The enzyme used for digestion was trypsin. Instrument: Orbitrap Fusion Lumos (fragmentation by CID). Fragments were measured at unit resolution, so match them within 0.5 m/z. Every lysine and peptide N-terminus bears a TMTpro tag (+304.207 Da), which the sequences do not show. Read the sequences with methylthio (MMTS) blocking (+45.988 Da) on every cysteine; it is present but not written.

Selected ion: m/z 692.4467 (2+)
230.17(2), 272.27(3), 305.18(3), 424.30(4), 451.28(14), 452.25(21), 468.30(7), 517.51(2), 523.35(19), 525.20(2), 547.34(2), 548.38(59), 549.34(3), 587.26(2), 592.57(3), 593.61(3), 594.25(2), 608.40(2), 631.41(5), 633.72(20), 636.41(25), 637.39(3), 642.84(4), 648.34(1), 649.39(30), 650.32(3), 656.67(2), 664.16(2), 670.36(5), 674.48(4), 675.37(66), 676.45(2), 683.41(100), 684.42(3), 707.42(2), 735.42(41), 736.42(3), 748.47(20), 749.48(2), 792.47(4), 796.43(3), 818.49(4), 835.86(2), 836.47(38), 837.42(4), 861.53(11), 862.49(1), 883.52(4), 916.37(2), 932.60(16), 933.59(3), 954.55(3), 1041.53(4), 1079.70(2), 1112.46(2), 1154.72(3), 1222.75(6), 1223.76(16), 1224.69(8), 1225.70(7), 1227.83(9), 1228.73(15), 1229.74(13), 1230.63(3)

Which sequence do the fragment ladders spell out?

Precursor m/z 692.4467 at 2+ works out to 1382.879 Da neutral mass.

For the y series, read from the C-terminus and start from water plus a proton (19.018):
y1 451.28: +432.26 = K(+304.21)
y2 548.38: +97.10 = P
y3 649.39: +101.01 = T
y4 748.47: +99.08 = V
y5 861.53: +113.06 = L/I
y6 932.60: +71.07 = A
Gap between the last y ion and the whole peptide (MH+): 451.29 = F with the terminal +304.21

b series | from N-terminus | start H+ (1.007):
b1 452.25: +451.24 = F with the terminal +304.21
b2 523.35: +71.10 = A
b3 636.41: +113.06 = L/I
b4 735.42: +99.01 = V
b5 836.47: +101.05 = T
b6 933.59: +97.12 = P
What is left from the last b ion to MH+ less water: 432.29 = K(+304.21)

The matching sequence is FALVTPK, which has a calculated mass of 1382.878 Da. The ladders do not distinguish L from I.

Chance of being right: 99%
Ion assignments:
451.28	y1
548.38	y2
649.39	y3
748.47	y4
861.53	y5
932.60	y6
452.25	b1
523.35	b2
636.41	b3
735.42	b4
836.47	b5
933.59	b6
631.41	y3-18
818.49	b5-18
424.30	a1
608.40	a3
683.41	parent-18^2
549.34	y2 isotope
637.39	b3 isotope
650.32	y3 isotope
736.42	b4 isotope
749.48	y4 isotope
837.42	b5 isotope
862.49	y5 isotope